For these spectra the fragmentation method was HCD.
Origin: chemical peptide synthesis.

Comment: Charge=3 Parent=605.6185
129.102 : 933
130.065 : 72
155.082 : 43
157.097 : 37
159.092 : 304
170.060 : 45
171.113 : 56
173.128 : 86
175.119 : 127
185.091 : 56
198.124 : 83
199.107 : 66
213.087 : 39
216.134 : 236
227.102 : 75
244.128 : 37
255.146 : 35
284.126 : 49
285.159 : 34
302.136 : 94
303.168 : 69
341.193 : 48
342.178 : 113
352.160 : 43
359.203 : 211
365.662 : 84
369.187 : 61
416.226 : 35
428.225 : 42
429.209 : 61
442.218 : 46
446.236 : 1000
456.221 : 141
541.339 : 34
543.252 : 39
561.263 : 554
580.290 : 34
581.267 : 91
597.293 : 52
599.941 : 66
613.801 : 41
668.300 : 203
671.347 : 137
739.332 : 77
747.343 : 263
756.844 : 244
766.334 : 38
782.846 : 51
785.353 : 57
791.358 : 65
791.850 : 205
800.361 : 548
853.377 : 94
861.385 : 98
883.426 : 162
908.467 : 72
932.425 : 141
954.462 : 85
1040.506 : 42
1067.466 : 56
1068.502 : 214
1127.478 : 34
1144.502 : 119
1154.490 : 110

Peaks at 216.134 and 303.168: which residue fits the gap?
A gap of 87.034 fits serine (S), residue mass 87.032.

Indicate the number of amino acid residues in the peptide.
Its length is 16 residues.

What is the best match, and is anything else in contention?
SKSPRDPDANWDSPSR, probability 99%

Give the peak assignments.
157.097 internal-SP-CO | 159.092 immonium W | 175.119 y1 | 185.091 internal-SP | 198.124 b2-H2O | 199.107 b2-NH3 | 213.087 internal-DP | 216.134 b2 | 284.126 internal-PDA | 285.159 b3-H2O | 303.168 b3 | 341.193 y3-H2O | 342.178 y3-NH3 | 359.203 y3 | 365.662 y6-NH3++ | 369.187 internal-PRD | 428.225 y4-H2O | 429.209 y4-NH3 | 442.218 b8++ | 446.236 y4 | 456.221 internal-SPRD | 543.252 y5-H2O | 561.263 y5 | 581.267 internal-PRDPD | 599.941 precursor-NH3+++ | 671.347 b6 | 747.343 y6 | 756.844 y13++ | 791.358 y14-H2O++ | 791.850 y14-NH3++ | 800.361 y14++ | 861.385 y7 | 883.426 b8 | 932.425 y8 | 954.462 b9 | 1040.506 a10 | 1068.502 b10 | 1127.478 y10-NH3 | 1144.502 y10

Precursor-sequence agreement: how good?
The calculated m/z comes out at 605.6187, for an error of -0.4 ppm.